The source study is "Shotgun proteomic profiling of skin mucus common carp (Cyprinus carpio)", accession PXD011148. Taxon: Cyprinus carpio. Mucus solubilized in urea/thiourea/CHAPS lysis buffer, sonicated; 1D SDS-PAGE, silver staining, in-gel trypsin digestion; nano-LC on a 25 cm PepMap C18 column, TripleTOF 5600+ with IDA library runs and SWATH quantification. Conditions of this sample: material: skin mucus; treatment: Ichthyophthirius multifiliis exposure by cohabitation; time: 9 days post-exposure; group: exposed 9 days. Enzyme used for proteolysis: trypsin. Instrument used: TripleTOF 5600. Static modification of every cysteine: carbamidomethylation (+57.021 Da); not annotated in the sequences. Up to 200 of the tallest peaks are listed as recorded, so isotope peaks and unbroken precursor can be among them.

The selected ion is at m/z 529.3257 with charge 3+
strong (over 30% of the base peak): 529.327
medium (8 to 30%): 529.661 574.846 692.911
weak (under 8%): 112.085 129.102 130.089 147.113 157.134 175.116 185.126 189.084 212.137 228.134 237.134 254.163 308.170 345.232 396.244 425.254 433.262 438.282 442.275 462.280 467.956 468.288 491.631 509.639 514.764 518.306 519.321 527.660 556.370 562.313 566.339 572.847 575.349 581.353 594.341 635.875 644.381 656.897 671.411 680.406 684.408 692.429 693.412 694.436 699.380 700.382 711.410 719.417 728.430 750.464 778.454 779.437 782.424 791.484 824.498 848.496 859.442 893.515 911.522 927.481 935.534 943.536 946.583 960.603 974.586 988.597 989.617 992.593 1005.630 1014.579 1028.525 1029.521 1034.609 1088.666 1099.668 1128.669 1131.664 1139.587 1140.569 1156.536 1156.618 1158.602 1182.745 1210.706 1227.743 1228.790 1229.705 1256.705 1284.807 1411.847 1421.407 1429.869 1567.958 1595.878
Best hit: IAPRPVSGPLRPAVR
Probability correct: 99%
Other contenders: nothing close
Formula: C71H124N24O17; Share of listed intensity explained: 78%; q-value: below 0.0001; Order not shown by the fragments: P3-R4, P5-S7, P9-L10, P12-A13
Fragment assignments:
m/z 175.116: y1
m/z 442.275: y4
m/z 433.262: y8^2+
m/z 574.846: y11^2+
m/z 491.631: y14^3+
m/z 185.126: b2
m/z 438.282: b4
m/z 778.454: b8
m/z 988.597: b10
m/z 572.847: b11^2+
m/z 656.897: b13^2+
m/z 1411.847: b14
m/z 425.254: y4-NH3
m/z 581.353: y5-NH3
m/z 694.436: y6-NH3
m/z 791.484: y7-NH3
m/z 396.244: y7-NH3^2+
m/z 848.496: y8-NH3
m/z 935.534: y9-NH3
m/z 1034.609: y10-NH3
m/z 1131.664: y11-NH3
m/z 566.339: y11-NH3^2+
m/z 644.381: y12-NH3^2+
m/z 692.429: y13-H2O^2+
m/z 692.911: y13-NH3^2+
m/z 728.430: y14-NH3^2+
m/z 518.306: b5-NH3
m/z 157.134: a2
m/z 750.464: a8
m/z 529.327: precursor^3+
m/z 112.085: R-NH3 immonium
m/z 529.661: precursor^3+ iso1
m/z 575.349: y11^2+ iso1
m/z 693.412: y13-NH3^2+ iso1